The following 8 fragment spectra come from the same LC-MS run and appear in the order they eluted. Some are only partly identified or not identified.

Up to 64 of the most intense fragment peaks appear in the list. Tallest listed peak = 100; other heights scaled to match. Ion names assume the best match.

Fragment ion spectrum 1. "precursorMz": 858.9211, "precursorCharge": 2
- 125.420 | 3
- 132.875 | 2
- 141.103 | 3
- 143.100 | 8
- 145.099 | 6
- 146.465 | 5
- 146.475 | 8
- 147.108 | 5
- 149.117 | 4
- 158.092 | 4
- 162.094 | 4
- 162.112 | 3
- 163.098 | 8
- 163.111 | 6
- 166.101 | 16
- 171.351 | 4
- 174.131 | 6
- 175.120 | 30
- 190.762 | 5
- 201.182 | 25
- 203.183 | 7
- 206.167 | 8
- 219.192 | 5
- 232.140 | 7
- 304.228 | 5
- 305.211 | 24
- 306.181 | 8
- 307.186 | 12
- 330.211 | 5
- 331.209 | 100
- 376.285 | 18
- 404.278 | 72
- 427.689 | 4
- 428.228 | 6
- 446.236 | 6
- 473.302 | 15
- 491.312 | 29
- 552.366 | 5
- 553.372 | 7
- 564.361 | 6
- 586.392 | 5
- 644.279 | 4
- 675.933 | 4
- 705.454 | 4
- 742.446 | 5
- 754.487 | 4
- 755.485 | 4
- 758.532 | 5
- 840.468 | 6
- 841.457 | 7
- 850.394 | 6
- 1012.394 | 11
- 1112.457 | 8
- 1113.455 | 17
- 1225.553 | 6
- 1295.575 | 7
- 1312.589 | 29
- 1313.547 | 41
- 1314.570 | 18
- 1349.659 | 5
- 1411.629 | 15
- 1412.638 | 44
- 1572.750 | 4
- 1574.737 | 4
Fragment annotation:
mz,ion
158.092,y1-NH3
175.120,y1
232.140,y2
305.211,whole tag
331.209,y3
376.285,a1
404.278,b1
428.228,y4-H2O
446.236,y4
473.302,b2-H2O
491.312,b2
586.392,b3-H2O
705.454,b4
850.394,prec-NH3^2
1012.394,y10
1113.455,y11
1295.575,y13-H2O
1313.547,y13
Plausible peptides:
* [+304.2054]-VSITC[+58.0055]SGSSSN[+0.9840]VGR | 85%

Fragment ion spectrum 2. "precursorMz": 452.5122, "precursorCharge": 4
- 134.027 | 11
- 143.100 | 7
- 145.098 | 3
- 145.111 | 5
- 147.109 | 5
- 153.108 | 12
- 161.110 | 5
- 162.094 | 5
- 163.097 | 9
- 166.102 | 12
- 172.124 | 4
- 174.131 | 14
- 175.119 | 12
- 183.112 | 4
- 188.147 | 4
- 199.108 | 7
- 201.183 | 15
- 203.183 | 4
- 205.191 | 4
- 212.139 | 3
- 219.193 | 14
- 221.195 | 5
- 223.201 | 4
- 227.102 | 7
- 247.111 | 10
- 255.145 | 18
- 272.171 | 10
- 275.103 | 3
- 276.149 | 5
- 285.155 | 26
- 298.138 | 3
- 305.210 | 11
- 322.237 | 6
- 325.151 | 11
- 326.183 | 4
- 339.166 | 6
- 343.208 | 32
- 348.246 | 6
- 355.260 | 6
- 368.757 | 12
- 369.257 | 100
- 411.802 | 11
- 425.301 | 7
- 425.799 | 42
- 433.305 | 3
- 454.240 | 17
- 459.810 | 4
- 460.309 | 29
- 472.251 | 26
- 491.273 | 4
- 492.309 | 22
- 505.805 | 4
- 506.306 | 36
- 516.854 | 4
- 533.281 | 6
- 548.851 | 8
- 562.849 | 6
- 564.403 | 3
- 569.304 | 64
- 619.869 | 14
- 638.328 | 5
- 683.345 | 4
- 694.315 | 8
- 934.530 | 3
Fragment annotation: nothing assigned
Plausible peptides: no confident match

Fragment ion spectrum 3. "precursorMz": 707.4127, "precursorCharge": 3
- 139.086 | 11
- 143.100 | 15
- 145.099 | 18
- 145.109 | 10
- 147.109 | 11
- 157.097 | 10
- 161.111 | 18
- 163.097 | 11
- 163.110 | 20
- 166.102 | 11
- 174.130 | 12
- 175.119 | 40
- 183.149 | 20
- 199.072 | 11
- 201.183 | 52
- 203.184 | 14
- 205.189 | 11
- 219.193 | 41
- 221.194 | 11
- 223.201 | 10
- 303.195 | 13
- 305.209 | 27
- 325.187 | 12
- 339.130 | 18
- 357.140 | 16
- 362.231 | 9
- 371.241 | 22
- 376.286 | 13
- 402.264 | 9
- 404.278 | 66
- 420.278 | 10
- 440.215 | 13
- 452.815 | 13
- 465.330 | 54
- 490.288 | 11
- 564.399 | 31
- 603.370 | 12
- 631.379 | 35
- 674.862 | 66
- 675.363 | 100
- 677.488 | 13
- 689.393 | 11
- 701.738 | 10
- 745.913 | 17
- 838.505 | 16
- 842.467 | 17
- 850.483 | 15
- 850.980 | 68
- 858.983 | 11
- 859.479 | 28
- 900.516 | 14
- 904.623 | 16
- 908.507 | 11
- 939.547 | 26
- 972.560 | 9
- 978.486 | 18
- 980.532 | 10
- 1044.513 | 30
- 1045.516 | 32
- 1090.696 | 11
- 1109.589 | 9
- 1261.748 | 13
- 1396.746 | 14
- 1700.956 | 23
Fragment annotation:
mz,ion
175.119,y1
305.209,whole tag
376.286,a1
404.278,b1
452.815,y5^2
631.379,y9^2
701.738,prec-NH3^3
745.913,y11^2
858.983,y13^2
859.479,b5
904.623,y5
1090.696,y7
1261.748,y9
Plausible peptides:
* (+304.21)-VP(+15.99)INDGNGEAILK(+304.21)R | 35%

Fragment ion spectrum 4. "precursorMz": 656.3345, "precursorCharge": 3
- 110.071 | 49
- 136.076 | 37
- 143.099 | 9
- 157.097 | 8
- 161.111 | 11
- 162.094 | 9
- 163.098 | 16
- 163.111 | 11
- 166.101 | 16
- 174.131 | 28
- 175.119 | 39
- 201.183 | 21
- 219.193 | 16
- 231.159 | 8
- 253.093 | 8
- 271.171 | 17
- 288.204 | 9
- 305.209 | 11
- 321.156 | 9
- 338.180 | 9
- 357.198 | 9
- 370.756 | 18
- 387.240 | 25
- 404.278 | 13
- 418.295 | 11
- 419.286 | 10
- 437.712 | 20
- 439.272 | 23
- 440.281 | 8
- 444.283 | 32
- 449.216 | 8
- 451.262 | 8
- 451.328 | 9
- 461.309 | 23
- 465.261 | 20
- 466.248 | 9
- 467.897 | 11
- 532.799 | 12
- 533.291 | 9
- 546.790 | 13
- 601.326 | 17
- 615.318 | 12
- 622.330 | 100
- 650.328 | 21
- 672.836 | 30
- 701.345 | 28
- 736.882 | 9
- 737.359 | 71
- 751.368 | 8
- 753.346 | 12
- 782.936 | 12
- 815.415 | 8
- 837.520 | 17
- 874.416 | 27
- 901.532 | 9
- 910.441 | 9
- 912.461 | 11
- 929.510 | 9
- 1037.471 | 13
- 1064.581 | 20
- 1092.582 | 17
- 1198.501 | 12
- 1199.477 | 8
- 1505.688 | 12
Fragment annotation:
mz,ion
110.071,Imm-H
136.076,Imm-Y
157.097,internal GV
175.119,y1
231.159,b1^2
253.093,internal HN[+0.9840]
271.171,b2-NH3^2
321.156,y2-NH3
338.180,y2
437.712,y7^2
449.216,y3-NH3
461.309,b1
465.261,b5^2
466.248,y3
546.790,b6^2
615.318,b7^2
622.330,y5
650.328,prec-NH3^3
672.836,b8^2
701.345,b9^2
737.359,y6
753.346,y12^2
874.416,y7
929.510,b5
1037.471,y8
1064.581,a6
1092.582,b6
1198.501,y9
1505.688,y12
Plausible peptides:
* [+304.2054]-RPPLC[+58.0055]YHN[+0.9840]GVQYR selected as M+1 | 70%

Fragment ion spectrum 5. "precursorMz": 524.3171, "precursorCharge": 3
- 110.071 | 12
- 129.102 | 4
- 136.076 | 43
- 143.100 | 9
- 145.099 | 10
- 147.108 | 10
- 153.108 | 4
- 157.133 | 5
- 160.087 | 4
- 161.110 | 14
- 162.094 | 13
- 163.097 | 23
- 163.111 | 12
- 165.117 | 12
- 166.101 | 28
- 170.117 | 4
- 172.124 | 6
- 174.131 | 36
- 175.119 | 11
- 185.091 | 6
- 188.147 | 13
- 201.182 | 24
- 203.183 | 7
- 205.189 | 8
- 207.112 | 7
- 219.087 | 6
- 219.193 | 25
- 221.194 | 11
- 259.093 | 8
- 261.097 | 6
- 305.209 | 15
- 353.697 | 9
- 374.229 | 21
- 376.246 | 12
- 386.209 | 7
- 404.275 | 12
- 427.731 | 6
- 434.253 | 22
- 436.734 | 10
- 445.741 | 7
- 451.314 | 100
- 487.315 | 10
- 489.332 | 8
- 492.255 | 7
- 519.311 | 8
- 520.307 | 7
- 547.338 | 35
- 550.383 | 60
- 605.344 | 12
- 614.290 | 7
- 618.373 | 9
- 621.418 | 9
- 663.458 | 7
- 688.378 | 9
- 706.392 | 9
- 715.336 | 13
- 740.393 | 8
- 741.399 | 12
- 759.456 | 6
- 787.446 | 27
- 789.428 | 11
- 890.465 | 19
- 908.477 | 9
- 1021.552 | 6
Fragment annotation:
mz,ion
136.076,Imm-Y
305.209,whole tag
434.253,b1
451.314,y1
547.338,b2
550.383,y2
621.418,y3
759.456,a4
787.446,b4
1021.552,b6
Plausible peptides:
* (+304.21)-ELPE(+14.02)YAVK(+304.21) | 90%
Intensity explained: 35%
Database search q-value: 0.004

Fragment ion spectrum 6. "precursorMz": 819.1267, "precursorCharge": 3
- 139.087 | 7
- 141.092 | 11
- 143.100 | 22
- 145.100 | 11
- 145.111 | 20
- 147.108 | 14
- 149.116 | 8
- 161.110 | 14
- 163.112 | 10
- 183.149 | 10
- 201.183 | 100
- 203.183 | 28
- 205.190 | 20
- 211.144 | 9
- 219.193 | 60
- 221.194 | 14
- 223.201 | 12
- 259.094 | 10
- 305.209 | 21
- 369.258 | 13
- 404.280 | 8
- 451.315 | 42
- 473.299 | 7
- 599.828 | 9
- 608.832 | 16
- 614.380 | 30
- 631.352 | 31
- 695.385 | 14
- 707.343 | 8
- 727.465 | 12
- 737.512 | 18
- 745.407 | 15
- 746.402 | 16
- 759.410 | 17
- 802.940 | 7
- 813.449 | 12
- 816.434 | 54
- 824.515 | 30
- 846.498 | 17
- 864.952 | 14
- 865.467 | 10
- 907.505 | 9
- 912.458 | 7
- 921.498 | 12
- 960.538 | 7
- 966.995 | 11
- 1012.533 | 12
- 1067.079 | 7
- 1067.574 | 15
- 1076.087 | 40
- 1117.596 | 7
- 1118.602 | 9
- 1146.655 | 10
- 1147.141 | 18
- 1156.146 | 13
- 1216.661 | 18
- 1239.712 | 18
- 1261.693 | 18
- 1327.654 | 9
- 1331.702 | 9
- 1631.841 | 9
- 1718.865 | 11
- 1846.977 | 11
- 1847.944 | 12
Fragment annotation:
mz,ion
305.209,whole tag
369.258,b1^2
451.315,y1
614.380,y2
631.352,b5^2
695.385,b6^2
727.465,y3
737.512,b1
759.410,b7^2
813.449,prec-NH3^3
816.434,b8^2
824.515,y4
864.952,b9^2
921.498,b10^2
1261.693,b5
1331.702,y8
1631.841,b8
1718.865,y11
Plausible peptides:
* (+304.21)-K(+304.21)IC(+58.01)LDQQNPLYK(+304.21) with a sodium ion in place of a proton (+21.982 Da) (unlocalised) | 40%

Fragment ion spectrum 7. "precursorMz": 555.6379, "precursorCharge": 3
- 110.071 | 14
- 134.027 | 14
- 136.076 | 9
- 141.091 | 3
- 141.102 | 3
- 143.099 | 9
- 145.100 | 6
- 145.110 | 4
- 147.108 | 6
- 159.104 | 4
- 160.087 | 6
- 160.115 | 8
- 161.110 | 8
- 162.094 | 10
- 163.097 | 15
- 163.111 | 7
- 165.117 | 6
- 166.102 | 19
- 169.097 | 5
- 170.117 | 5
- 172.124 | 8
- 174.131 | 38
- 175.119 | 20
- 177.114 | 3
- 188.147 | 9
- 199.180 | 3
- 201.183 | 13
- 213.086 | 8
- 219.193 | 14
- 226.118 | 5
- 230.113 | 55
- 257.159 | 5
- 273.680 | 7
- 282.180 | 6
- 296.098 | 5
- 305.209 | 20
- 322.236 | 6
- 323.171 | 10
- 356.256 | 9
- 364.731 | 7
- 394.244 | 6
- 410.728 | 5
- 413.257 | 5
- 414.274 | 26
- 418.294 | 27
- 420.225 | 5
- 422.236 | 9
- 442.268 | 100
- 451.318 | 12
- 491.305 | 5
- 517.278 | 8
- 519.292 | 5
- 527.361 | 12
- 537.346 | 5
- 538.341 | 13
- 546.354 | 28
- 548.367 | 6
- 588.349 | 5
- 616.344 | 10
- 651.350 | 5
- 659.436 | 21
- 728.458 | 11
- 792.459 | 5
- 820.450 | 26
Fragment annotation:
mz,ion
213.086,y2-NH3
230.113,y2
305.209,whole tag
323.171,internal PPQ
418.294,b1
420.225,internal PPPQ
422.236,internal PPQV
517.278,internal PPPPQ
519.292,internal PPPQV
546.354,b2
616.344,internal PPPPQV
651.350,y6
659.436,b3
792.459,a4
820.450,b4
Plausible peptides:
* [+304.2054]-IQLC[+58.0055]PPPPQVPN | 70%

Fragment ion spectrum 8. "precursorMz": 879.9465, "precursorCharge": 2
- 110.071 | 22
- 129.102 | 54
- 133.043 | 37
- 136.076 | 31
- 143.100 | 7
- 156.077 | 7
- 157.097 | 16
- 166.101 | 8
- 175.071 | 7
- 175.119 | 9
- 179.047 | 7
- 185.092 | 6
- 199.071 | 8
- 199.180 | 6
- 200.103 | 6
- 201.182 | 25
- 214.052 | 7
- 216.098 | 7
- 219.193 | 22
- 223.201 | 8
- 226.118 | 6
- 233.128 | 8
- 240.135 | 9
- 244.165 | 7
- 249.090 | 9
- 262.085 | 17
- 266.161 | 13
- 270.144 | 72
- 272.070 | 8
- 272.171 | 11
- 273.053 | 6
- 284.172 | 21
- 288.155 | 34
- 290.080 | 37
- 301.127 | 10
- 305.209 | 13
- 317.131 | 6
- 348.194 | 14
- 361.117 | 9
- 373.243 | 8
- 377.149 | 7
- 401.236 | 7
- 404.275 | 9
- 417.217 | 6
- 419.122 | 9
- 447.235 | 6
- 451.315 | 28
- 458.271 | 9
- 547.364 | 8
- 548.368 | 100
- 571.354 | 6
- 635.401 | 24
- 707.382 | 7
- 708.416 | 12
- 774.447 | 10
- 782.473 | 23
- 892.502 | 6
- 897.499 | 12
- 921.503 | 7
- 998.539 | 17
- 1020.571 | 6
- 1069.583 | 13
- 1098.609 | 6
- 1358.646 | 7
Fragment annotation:
mz,ion
175.071,b2
270.144,b3-H2O
288.155,b3
361.117,internal C[+58.0055]QA
373.243,a4
401.236,b4
451.315,y1
548.368,y2
635.401,y3
782.473,y4
897.499,y5
998.539,y6
1069.583,y7
1358.646,y9
Plausible peptides:
* SSLIC[+58.0055]QATDFSPK[+304.2054] | 90%

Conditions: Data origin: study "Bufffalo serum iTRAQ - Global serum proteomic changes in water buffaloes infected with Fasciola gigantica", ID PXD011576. The sample was obtained from Bos taurus. Recorded for this sample: material: serum; extract: abundant protein depletion (ProteoMiner), tryptic peptides. The protease here was trypsin. Fragmentation by HCD; spectra measured on LTQ Orbitrap.